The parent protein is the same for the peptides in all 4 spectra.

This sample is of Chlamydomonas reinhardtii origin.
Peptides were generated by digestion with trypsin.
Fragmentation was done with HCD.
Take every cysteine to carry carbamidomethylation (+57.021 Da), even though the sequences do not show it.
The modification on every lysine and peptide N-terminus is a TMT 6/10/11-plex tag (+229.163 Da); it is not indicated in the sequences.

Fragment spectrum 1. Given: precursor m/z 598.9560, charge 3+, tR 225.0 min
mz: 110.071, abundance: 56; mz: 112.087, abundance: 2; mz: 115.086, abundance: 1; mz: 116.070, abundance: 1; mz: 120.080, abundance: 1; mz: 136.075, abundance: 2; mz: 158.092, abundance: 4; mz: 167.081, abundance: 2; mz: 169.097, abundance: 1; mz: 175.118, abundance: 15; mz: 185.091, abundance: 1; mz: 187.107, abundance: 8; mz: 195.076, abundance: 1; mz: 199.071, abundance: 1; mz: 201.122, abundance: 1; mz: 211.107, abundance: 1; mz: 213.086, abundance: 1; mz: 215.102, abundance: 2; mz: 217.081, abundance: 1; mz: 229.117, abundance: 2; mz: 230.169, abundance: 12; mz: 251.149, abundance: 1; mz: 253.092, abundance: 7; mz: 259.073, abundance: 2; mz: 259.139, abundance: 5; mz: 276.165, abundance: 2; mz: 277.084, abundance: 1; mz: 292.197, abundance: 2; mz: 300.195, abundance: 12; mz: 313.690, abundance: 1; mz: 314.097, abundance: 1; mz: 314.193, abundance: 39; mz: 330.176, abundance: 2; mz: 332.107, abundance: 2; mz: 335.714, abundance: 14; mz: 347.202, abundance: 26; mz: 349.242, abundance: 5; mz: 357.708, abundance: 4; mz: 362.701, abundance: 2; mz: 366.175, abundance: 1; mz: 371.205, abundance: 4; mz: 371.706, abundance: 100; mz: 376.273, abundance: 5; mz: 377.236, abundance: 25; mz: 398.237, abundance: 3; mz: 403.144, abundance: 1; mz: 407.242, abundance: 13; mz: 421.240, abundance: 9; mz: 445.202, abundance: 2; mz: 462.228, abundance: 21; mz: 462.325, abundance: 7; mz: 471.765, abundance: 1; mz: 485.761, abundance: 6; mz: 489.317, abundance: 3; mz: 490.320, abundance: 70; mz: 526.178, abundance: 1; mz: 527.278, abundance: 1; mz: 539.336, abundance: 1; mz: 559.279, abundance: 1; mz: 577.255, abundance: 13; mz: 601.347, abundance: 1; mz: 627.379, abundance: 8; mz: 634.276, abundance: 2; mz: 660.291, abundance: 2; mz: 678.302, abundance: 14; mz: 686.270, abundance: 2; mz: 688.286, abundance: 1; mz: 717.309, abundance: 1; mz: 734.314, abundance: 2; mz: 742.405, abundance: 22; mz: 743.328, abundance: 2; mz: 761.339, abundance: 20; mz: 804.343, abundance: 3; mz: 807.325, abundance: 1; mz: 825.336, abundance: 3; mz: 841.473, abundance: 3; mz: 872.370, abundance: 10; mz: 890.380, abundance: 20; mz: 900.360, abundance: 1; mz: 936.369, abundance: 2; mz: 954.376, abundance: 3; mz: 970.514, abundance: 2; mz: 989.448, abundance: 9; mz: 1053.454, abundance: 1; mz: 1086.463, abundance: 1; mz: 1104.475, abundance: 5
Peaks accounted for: {"imm H": 110.071, "imm R-NH3": 112.087, "imm F": 120.080, "y1-NH3": 158.092, "y1": 175.118, "internal DV-CO": 187.107, "internal TD-H2O": 199.071, "internal VE-CO": 201.122, "internal VE-H2O": 211.107, "internal DV": 215.102, "internal TD": 217.081, "internal VE": 229.117, "whole tag": 230.169, "internal LH": 251.149, "internal HD": 253.092, "internal EM[+15.9949]-H2O": 259.073, "y2-NH3": 259.139, "y2": 276.165, "internal EM[+15.9949]": 277.084, "internal TDD-H2O": 314.097, "b3^2": 314.193, "y3-NH3": 330.176, "internal TDD": 332.107, "y3": 347.202, "a1": 349.242, "b4-H2O^2": 362.701, "internal LHD": 366.175, "b4^2": 371.706, "b1": 377.236, "internal TDDA": 403.144, "b5^2": 421.240, "y4-NH3": 445.202, "y4": 462.228, "a2": 462.325, "b6^2": 485.761, "b2": 490.320, "b7^2": 559.279, "y5": 577.255, "b3": 627.379, "y6-H2O": 660.291, "y6": 678.302, "b4": 742.405, "y7-CH4SO": 761.339, "y7-H2O": 807.325, "y7": 825.336, "b5": 841.473, "y8-CH4SO": 890.380, "y8-H2O": 936.369, "y8": 954.376, "b6": 970.514, "y9-CH4SO": 989.448, "y9": 1053.454, "y10-CH4SO": 1104.475}
Candidate peptides:
1. FLHDVEM[+15.9949]TDDATR, 0.99

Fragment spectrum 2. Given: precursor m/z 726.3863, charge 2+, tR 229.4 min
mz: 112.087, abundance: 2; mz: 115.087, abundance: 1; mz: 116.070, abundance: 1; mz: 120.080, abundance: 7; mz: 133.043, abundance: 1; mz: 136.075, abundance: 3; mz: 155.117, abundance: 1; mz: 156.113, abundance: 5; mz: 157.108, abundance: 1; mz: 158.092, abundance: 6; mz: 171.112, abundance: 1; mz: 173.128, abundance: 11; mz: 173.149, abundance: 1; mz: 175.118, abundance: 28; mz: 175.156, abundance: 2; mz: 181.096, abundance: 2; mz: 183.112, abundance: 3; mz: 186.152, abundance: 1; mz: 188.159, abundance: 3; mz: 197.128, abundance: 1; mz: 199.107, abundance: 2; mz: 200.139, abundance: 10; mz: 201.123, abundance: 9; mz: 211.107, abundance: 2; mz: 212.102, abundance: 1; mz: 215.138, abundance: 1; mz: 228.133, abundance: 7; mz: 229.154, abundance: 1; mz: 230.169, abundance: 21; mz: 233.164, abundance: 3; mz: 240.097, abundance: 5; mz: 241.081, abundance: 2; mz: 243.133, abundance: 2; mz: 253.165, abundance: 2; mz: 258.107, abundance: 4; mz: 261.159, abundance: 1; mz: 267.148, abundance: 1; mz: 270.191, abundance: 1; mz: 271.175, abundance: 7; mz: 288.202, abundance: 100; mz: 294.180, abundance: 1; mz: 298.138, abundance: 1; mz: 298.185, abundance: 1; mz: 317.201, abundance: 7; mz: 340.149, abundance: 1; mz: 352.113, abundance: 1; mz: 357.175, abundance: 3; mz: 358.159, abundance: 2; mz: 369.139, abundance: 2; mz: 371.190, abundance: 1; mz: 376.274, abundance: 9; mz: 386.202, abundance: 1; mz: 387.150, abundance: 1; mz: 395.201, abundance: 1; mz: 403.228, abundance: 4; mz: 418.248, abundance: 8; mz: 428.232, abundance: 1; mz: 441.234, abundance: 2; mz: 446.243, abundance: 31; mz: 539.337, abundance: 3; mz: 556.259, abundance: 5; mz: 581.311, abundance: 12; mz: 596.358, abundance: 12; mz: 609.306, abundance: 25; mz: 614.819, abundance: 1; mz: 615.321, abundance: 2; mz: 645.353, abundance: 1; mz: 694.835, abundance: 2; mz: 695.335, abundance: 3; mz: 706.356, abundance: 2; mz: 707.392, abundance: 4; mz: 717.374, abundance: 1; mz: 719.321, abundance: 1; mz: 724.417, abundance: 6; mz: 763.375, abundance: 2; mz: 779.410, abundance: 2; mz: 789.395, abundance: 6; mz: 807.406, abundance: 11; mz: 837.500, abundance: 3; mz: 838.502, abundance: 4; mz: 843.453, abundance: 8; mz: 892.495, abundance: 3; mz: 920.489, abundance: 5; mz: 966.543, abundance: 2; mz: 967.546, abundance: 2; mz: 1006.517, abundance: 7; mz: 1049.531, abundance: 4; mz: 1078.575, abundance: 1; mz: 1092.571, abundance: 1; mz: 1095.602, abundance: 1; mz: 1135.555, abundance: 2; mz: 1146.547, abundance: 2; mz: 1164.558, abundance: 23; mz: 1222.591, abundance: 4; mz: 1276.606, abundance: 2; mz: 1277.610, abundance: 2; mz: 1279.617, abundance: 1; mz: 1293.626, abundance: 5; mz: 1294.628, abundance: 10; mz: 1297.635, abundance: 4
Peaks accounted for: {"imm R-NH3": 112.087, "imm Y": 136.075, "y1-H2O": 157.108, "y1-NH3": 158.092, "internal PT-CO": 171.112, "y1": 175.118, "internal PT-H2O": 181.096, "internal TL-H2O": 197.128, "internal PT": 199.107, "internal TL": 215.138, "whole tag": 230.169, "internal LE": 243.133, "y2-H2O": 270.191, "y2-NH3": 271.175, "y2": 288.202, "b1": 317.201, "internal LED-H2O": 340.149, "internal LED": 358.159, "y3-NH3": 386.202, "y3": 403.228, "a2": 418.248, "b2-H2O": 428.232, "internal PTLE": 441.234, "b2": 446.243, "internal PTLED": 556.259, "a3": 581.311, "b3": 609.306, "y5": 645.353, "b4": 706.356, "precursor-H2O^2": 717.374, "a5": 779.410, "b5-H2O": 789.395, "b5": 807.406, "y7": 843.453, "a6": 892.495, "b6": 920.489, "y8": 1006.517, "b7": 1049.531, "y9": 1135.555, "b8-H2O": 1146.547, "b8": 1164.558}
Candidate peptides:
1. SEYPTLEDIR, 0.99

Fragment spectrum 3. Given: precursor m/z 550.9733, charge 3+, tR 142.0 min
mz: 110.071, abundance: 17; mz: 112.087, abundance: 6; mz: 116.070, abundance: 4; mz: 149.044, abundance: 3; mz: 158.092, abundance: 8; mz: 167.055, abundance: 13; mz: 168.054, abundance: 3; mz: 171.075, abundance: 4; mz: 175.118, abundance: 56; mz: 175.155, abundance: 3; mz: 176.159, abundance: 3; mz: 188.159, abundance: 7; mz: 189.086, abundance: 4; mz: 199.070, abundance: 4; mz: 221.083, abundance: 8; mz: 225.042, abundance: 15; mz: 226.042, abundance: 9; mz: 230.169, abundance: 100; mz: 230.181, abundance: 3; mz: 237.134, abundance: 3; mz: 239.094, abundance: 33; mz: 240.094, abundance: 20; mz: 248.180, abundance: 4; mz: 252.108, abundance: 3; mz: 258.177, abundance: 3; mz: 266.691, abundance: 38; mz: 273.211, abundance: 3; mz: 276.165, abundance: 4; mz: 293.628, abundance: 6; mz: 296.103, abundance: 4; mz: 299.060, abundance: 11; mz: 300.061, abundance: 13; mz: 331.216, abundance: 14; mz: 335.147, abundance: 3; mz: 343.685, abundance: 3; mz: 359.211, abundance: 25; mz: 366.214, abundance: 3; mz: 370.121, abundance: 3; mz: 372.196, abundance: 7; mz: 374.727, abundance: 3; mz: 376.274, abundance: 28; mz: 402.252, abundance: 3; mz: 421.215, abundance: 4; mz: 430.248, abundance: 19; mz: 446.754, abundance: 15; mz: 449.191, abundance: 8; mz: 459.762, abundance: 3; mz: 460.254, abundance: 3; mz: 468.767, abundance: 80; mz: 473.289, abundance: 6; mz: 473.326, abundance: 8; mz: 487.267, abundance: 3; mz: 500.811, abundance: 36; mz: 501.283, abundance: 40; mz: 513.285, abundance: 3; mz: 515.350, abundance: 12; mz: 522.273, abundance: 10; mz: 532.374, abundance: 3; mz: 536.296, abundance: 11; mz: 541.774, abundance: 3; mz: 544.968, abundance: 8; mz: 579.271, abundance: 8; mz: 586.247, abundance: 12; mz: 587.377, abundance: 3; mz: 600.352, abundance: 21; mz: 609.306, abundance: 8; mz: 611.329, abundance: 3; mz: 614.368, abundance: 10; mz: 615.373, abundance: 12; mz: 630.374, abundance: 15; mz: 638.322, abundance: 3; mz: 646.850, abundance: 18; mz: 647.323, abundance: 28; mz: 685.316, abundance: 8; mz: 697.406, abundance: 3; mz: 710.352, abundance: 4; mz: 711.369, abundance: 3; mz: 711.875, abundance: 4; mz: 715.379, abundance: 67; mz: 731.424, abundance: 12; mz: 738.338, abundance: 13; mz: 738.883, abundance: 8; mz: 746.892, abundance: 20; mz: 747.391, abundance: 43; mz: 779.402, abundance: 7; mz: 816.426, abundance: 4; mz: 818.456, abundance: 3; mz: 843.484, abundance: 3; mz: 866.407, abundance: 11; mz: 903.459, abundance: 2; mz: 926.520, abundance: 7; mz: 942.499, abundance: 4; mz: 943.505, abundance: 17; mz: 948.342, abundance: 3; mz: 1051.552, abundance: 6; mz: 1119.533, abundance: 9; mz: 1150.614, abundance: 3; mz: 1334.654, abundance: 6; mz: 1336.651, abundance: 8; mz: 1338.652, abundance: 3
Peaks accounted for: {"imm R-NH3": 112.087, "whole tag": 230.169, "y2-NH3^2": 258.177, "y2^2": 266.691, "a1": 331.216, "b1": 359.211, "y4-NH3^2": 366.214, "y4^2": 374.727, "y1": 376.274, "a2": 402.252, "b2": 430.248, "y6-H2O^2": 459.762, "y6-NH3^2": 460.254, "y6^2": 468.767, "a3": 473.289, "b3": 501.283, "y2-NH3": 515.350, "y2": 532.374, "precursor-H2O^3": 544.968, "b4": 600.352, "y9^2": 611.329, "y3-NH3": 630.374, "b10^2": 638.322, "y10^2": 646.850, "b5": 715.379, "y4-NH3": 731.424, "b6": 816.426, "y5-NH3": 818.456, "b7": 903.459, "y7": 1051.552, "b9": 1119.533, "y8": 1150.614}
Candidate peptides:
1. EAAVDTSTDRK, 0.99

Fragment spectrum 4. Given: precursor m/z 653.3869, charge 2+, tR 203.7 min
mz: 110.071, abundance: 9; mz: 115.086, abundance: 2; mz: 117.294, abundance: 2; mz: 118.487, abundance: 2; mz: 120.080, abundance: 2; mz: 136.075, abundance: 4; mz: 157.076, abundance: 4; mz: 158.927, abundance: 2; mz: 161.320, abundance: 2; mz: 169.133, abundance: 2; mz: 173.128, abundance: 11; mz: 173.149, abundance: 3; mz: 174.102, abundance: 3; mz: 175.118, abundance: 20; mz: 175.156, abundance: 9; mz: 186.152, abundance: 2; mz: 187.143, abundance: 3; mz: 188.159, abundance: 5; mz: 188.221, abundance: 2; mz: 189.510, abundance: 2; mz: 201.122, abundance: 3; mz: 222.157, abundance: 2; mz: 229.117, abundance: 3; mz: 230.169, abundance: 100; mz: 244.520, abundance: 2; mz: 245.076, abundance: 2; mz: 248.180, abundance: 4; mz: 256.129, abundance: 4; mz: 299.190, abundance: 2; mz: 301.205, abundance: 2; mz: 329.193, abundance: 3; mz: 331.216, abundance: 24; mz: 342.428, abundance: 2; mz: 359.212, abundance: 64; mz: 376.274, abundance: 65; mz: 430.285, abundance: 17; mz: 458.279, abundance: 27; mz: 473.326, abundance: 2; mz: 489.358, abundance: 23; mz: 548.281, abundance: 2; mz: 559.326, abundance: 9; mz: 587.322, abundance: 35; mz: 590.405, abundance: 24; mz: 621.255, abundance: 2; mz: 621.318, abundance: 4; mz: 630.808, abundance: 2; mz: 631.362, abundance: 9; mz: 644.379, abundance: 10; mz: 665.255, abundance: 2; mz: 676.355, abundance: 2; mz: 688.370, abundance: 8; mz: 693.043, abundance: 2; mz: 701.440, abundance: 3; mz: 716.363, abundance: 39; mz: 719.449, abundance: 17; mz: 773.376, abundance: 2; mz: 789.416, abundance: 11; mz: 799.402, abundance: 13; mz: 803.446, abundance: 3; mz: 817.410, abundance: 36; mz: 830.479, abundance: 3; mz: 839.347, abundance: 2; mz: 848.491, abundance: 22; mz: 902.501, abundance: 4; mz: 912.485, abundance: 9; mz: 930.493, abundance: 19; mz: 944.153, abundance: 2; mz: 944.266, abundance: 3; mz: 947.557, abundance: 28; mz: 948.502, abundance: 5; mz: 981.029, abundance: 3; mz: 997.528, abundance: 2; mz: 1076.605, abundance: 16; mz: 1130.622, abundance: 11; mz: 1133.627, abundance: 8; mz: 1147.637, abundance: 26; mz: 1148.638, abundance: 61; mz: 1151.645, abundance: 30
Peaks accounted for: {"internal VE-CO": 201.122, "internal VE": 229.117, "whole tag": 230.169, "a1": 331.216, "b1": 359.212, "y1": 376.274, "a2": 430.285, "b2": 458.279, "y2": 489.358, "a3": 559.326, "b3": 587.322, "y3": 590.405, "precursor-H2O^2": 644.379, "a4": 688.370, "y4-H2O": 701.440, "b4": 716.363, "y4": 719.449, "a5": 789.416, "b5-H2O": 799.402, "b5": 817.410, "y5-H2O": 830.479, "y5": 848.491, "a6": 902.501, "b6-H2O": 912.485, "b6": 930.493, "y6": 947.557}
Candidate peptides:
1. EVEETLK, 0.99

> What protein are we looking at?
Dynein axonemal heavy chain 7 (CHLRE_05g244250v5, A0A2K3DSC5).